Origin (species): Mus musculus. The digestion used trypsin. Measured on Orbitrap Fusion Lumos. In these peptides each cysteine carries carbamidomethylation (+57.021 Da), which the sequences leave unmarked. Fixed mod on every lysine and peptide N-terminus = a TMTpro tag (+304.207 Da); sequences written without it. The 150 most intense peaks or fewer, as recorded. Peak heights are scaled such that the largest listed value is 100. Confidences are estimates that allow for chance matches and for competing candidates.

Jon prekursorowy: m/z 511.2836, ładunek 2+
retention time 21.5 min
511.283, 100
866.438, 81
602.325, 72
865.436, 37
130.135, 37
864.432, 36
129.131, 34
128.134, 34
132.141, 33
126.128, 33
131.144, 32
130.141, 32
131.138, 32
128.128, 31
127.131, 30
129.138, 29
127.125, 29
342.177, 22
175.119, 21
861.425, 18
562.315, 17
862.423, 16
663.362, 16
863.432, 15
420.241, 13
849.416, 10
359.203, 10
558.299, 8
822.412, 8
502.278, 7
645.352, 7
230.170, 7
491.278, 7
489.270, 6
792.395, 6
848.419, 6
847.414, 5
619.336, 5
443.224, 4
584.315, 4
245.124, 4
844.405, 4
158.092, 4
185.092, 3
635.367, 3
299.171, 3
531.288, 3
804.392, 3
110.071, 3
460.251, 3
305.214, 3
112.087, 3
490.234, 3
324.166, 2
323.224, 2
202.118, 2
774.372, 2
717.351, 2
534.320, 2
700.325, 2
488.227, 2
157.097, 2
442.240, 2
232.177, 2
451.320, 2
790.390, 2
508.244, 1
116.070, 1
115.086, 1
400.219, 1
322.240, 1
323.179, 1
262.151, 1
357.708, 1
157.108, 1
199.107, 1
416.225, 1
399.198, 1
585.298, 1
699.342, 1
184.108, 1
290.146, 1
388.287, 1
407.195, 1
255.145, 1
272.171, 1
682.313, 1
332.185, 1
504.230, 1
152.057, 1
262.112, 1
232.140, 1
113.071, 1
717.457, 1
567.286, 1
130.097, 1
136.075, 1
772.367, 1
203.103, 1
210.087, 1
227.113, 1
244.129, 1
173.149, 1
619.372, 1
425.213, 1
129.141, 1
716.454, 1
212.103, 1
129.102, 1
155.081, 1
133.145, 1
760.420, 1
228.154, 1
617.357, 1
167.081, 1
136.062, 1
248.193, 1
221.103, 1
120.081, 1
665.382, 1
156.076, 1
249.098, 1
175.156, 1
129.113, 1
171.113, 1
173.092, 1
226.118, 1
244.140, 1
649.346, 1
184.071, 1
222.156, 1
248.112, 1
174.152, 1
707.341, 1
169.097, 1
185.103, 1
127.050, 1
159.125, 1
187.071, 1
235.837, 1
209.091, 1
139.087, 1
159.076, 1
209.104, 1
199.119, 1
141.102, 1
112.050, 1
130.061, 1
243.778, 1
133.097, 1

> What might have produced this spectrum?
DAATPSR (confidence 0.99)

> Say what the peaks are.
175.12 y1, 262.15 y2, 359.20 y3, 460.25 y4, 531.29 y5, 602.33 y6, 420.24 b1, 491.28 b2, 562.32 b3, 663.36 b4, 760.42 b5, 157.11 y1-H2O, 158.09 y1-NH3, 244.14 y2-H2O, 245.12 y2-NH3, 342.18 y3-NH3, 442.24 y4-H2O, 443.22 y4-NH3, 584.32 y6-H2O, 585.30 y6-NH3, 645.35 b4-H2O, 534.32 a3, 635.37 a4, 502.28 precursor-H2O(2+), 511.28 precursor(2+), 155.08 internal AT-H2O, 157.10 internal PS-CO, 167.08 internal PS-H2O, 171.11 internal TP-CO, 173.09 internal AT, 185.09 internal PS, 199.11 internal TP, 226.12 internal AAT-H2O, 244.13 internal AAT, 112.09 imm(R-NH3), 129.11 imm(R), 305.21 whole tag, 126.13 reporter ion, 127.13 reporter ion, 127.13 reporter ion, 128.13 reporter ion, 128.13 reporter ion, 129.13 reporter ion, 129.14 reporter ion, 129.14 reporter ion, 130.14 reporter ion, 130.14 reporter ion, 131.14 reporter ion, 131.14 reporter ion, 132.14 reporter ion, 133.15 reporter ion